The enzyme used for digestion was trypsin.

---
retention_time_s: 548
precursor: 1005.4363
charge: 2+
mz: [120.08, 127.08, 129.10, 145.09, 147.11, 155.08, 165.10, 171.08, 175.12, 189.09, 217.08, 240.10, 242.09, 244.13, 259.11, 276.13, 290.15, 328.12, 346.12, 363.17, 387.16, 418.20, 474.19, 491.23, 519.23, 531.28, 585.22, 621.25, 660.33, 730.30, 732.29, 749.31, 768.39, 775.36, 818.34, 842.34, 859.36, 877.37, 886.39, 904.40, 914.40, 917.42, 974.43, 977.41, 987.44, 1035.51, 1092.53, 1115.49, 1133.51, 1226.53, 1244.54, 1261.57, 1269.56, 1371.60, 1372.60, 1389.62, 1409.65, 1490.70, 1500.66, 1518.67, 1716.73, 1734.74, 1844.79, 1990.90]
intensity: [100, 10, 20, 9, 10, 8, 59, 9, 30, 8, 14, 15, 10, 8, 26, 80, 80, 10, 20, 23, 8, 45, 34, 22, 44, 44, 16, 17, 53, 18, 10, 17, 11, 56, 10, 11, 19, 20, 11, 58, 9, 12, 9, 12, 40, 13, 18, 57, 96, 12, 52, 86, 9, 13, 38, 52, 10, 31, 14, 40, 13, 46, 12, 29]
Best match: no reliable match
Measured neutral mass: 2008.858 Da